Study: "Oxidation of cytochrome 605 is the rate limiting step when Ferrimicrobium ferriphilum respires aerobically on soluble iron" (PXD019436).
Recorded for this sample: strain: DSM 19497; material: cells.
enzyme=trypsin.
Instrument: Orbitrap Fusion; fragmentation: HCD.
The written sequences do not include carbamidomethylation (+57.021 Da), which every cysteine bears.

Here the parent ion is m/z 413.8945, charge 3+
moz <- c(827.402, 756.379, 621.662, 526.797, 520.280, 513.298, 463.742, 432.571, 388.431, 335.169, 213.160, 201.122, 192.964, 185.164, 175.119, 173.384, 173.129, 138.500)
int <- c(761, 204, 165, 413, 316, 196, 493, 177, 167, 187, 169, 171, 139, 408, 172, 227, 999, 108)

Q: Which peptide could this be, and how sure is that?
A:
* TVIVASHELDR (confidence 0.99)

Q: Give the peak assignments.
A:
m/z 173.129: a_2+
m/z 175.119: y_1+
m/z 185.164: VI-CO internal
m/z 201.122: b_2+
m/z 213.160: VI internal
m/z 335.169: y_5++
m/z 463.742: y_8++
m/z 520.280: y_9++
m/z 827.402: y_7+

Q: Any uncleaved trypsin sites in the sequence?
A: Zero missed sites.

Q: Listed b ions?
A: b2.